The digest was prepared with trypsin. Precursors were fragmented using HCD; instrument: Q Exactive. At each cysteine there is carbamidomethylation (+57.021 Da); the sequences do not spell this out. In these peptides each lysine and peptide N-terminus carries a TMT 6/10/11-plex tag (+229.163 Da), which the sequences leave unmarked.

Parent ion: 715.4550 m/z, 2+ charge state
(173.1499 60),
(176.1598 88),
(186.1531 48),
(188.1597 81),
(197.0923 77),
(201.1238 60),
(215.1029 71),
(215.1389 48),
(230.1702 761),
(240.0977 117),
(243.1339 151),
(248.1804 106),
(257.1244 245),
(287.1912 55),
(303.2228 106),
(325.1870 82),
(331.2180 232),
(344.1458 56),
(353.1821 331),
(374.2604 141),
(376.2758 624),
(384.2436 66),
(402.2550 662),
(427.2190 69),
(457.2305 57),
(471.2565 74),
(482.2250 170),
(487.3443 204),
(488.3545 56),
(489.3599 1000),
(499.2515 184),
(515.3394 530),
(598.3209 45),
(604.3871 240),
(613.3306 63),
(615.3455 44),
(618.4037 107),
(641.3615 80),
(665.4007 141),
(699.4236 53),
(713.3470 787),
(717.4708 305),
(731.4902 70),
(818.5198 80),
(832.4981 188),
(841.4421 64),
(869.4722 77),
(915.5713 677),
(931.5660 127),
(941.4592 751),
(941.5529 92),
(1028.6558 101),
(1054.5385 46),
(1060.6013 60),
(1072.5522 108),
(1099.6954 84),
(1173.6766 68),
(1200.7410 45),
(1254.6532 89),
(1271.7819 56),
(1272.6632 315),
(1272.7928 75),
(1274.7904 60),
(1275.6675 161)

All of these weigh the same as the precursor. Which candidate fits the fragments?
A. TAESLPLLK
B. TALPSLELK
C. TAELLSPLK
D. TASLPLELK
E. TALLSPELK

B

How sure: firm
Marked peaks:
int(SL)	201.1238
int(LE-CO)	215.1389
cleaved tag	230.1702
int(LE)	243.1339
a1	303.2228
b1	331.2180
a2	374.2604
y1	376.2758
b2-H2O	384.2436
b2	402.2550
int(PSLE)	427.2190
a3	487.3443
y2	489.3599
b3	515.3394
y3	618.4037
b5	699.4236
y4	731.4902
y5	818.5198
y6	915.5713
b7	941.5529
y7	1028.6558
y8	1099.6954